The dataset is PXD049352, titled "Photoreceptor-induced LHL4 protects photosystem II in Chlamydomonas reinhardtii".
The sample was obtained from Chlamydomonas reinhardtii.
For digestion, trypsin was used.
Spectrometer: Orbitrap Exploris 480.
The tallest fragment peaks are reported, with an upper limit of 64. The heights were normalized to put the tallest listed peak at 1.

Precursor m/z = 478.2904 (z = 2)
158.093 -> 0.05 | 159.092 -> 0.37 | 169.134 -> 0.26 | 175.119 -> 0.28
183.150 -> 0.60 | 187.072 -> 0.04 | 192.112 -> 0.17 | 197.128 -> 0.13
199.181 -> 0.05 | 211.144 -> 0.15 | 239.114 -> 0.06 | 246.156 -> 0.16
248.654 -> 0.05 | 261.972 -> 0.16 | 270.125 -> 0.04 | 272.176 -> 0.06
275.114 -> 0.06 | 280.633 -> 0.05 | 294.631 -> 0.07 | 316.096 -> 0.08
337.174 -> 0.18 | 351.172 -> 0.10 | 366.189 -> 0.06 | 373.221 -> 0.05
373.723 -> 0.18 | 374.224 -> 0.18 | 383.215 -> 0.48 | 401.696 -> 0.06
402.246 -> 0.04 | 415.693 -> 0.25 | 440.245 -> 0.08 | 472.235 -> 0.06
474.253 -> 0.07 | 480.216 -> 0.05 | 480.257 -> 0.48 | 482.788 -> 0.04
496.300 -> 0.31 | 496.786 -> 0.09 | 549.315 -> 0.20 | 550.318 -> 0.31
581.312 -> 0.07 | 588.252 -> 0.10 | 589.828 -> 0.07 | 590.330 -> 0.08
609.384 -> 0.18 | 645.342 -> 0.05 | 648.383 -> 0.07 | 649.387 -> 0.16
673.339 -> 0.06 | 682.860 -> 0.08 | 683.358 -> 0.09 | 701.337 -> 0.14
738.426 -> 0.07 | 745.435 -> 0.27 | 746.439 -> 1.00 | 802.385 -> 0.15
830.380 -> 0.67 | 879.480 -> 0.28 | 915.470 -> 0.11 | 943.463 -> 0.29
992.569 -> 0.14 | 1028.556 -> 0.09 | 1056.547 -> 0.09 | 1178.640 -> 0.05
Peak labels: 158.093 y1-NH3 | 175.119 y1 | 183.150 a2 | 211.144 b2 | 373.221 y6++ | 402.246 y3 | 549.315 y4 | 648.383 y5 | 745.435 y6
First choice: PLPVFQVR
Certainty: fair
Neutral mass: 954.566 Da